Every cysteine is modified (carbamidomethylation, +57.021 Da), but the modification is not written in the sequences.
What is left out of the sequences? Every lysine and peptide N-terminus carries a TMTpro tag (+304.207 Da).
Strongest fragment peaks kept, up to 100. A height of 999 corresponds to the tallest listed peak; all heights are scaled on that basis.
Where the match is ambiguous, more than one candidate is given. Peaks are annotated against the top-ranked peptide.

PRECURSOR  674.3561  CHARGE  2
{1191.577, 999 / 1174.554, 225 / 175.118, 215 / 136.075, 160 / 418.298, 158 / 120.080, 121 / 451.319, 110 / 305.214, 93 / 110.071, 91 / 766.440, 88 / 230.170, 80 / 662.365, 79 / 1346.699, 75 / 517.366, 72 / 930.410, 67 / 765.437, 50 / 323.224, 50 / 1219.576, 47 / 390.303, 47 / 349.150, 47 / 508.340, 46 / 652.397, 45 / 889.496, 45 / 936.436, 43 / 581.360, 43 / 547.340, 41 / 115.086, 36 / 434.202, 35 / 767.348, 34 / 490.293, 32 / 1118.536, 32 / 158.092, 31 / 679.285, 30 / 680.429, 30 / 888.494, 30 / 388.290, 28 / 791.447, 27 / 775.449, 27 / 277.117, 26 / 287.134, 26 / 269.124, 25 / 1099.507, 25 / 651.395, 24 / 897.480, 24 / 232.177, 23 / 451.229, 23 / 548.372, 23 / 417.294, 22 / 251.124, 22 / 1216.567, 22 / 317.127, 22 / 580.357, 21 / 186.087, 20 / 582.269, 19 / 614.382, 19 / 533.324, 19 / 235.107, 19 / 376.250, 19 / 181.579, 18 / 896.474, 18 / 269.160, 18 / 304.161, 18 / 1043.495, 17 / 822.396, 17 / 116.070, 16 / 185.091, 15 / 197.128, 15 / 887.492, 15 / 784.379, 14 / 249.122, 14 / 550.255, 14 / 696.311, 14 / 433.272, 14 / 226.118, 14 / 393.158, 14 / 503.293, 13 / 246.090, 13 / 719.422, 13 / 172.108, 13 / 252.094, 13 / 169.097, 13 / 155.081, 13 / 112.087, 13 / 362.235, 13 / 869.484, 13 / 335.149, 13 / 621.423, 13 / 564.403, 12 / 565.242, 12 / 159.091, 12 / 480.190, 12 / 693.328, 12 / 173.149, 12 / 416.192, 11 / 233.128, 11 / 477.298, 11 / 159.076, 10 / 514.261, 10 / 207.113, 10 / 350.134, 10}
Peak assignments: imm(R-NH3) (112.09), imm(F) (120.08), imm(Y) (136.08), y1-NH3 (158.09), y1 (175.12), y2-NH3 (287.13), y2 (304.16), whole tag (305.21), int. ANM (317.13), int. YAN (349.15), a1 (390.30), int. NMF (393.16), b1 (418.30), y3-NH3 (434.20), y3 (451.23), int. YANM (480.19), y4-NH3 (565.24), b2 (581.36), y4 (582.27), b3 (652.40), y5-NH3 (679.29), y5 (696.31), b4 (766.44), y6 (767.35), a5 (869.48), b5 (897.48), y7 (930.41)
Rank 1: LYANMFER
P(correct): 0.99
Next best: none
Mods: only the fixed ones
Error: -0.1 ppm
Explained intensity: 31%
Backbone bonds with an ion: 7 of 7
Source protein: Peptidyl-prolyl cis-trans isomerase FKBP4 (Fkbp4, P30416)
Protein's organism: Mus musculus
Order not fixed by the main ion series: none

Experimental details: The analysed material came from Mus musculus. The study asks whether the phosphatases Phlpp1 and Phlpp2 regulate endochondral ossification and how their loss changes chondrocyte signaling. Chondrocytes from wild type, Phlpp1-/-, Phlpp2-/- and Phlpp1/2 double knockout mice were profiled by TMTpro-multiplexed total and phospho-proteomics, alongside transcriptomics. Sample conditions: material: chondrocytes; extract: total protein (unenriched); fraction: 12. Enzyme: trypsin. The data come from Orbitrap Fusion Lumos.